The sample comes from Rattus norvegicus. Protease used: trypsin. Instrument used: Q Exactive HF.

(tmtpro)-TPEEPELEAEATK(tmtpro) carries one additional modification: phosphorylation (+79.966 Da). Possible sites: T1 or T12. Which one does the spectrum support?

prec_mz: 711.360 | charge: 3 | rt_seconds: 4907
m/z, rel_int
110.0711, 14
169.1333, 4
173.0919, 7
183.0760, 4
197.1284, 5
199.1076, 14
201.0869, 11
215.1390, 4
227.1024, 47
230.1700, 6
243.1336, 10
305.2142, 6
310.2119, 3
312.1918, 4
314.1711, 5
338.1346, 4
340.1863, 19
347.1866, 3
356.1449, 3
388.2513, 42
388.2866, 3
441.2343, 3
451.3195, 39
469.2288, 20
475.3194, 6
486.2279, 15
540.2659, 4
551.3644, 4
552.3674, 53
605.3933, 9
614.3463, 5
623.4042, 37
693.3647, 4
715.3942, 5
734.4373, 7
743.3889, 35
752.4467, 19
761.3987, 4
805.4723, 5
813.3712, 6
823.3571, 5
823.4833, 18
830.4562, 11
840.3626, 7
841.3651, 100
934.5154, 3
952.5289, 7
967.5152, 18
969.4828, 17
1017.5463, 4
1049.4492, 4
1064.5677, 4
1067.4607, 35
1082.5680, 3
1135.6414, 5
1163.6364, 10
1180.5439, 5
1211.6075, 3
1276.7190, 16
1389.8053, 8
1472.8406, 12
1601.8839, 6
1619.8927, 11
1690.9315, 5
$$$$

Site = T1; peptide = (tmtpro)-T(ph)PEEPELEAEATK(tmtpro). For y2 at 552.3674, y3 at 623.4042 and b4 at 841.3651, T1 gives a match and placement on T12 gives none.

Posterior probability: 99%
Annotated peaks:
ion	m/z
internal AT	173.0919
internal EA-H2O	183.0760
internal PE-CO	199.1076
internal EA	201.0869
internal EL-CO	215.1390
internal PE	227.1024
internal EL	243.1336
intact tag	305.2142
internal LEA	314.1711
internal PEE-H2O	338.1346
internal PEL	340.1863
internal PEE	356.1449
y1	451.3195
internal EPEL	469.2288
b1	486.2279
internal PELEA	540.2659
y2	552.3674
y3-H2O	605.3933
b3-H3PO4	614.3463
y3	623.4042
y4-H2O	734.4373
b4-H3PO4	743.3889
y4	752.4467
y5-H2O	805.4723
a4	813.3712
b4-H2O	823.3571
y5	823.4833
b4	841.3651
y6-H2O	934.5154
y6	952.5289
b6-H3PO4	969.4828
b6-H2O	1049.4492
b6	1067.4607
b7-H3PO4	1082.5680
b7	1180.5439
b8-H3PO4	1211.6075